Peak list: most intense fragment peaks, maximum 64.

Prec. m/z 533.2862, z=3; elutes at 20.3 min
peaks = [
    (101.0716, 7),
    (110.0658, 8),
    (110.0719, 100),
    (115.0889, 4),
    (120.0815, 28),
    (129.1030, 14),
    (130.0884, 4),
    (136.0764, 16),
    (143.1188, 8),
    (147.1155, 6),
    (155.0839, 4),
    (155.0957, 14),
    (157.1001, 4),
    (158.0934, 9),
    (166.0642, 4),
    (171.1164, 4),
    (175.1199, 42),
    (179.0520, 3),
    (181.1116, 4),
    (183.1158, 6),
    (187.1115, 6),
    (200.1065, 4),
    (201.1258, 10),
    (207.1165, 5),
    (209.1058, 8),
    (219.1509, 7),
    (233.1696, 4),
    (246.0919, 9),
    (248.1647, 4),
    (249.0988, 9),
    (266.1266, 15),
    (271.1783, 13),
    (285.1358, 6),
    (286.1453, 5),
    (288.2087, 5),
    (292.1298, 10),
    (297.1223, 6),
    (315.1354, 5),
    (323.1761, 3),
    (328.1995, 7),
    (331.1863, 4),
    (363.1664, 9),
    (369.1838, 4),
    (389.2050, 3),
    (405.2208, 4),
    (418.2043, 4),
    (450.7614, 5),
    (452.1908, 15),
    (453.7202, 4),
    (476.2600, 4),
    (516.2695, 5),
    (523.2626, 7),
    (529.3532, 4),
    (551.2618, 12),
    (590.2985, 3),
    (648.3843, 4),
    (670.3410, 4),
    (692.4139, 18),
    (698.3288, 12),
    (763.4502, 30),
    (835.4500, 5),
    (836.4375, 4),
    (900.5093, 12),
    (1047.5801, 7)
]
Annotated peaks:
175.1199 y1 +R
288.2087 y2 +L
529.3532 y4 +QI
692.4139 y5 +Y
763.4502 y6 +A
900.5093 y7 +H
450.7614 y7^2
1047.5801 y8 +F
266.1266 b2 +HQ
452.1908 b4 +AD
551.2618 b5 +V
698.3288 b6 +F
418.2043 b7^2 +H
453.7202 b8^2 +A
158.0934 y1-NH3
271.1783 y2-NH3
249.0988 b2-NH3
523.2626 a5
181.1116 internal HA-CO
200.1065 internal QA
209.1058 internal HA
285.1358 internal FH
292.1298 internal YQ
363.1664 internal AYQ
101.0716 imm(Q)
110.0719 imm(H)
120.0815 imm(F)
136.0764 imm(Y)
Best candidate: HQADVFHAYQILR
Confidence: very strong, 99%
Modifications: none
Calculated monoisotopic mass: 1596.8161 Da
Precursor mass error: +12.9 ppm
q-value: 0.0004

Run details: Organisms in this study: Rattus norvegicus and Clonorchis sinensis. Experimental condition: time: adult stage. Proteins were subjected to digestion with trypsin. The instrument in this experiment was LTQ Orbitrap Elite.